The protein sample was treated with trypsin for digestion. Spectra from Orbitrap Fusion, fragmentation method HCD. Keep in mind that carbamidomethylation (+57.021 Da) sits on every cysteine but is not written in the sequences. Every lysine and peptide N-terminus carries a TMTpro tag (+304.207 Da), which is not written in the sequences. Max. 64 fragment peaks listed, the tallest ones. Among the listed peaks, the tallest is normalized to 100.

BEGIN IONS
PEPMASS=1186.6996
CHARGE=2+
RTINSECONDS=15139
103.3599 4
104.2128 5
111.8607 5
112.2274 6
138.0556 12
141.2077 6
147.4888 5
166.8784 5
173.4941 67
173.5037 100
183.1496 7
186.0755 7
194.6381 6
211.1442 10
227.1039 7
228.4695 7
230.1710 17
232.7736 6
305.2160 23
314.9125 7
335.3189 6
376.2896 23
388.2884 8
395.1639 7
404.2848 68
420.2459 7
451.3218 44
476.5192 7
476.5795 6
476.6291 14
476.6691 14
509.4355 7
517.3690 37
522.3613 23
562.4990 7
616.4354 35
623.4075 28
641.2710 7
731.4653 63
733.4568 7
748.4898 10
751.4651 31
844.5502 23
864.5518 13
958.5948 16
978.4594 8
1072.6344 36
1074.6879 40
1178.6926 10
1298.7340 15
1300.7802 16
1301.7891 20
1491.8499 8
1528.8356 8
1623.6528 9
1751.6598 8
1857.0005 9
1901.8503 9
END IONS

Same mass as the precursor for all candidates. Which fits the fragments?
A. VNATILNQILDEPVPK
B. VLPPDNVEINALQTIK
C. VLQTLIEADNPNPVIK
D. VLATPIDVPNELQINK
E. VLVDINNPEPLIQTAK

E, VLVDINNPEPLIQTAK.

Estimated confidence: fairly confident, 90%
Annotation: 451.3218 = y(1), 522.3613 = y(2), 623.4075 = y(3), 751.4651 = y(4), 864.5518 = y(5), 1074.6879 = y(7), 1300.7802 = y(9), 404.2848 = b(1), 517.3690 = b(2), 616.4354 = b(3), 731.4653 = b(4), 844.5502 = b(5), 958.5948 = b(6), 1072.6344 = b(7), 1298.7340 = b(9), 733.4568 = y(4)-18, 1491.8499 = b(11)-17, 376.2896 = a(1), 183.1496 = internal PL-28, 211.1442 = internal PL, 227.1039 = internal PE, 305.2160 = cleaved tag, 1301.7891 = y(9) 13C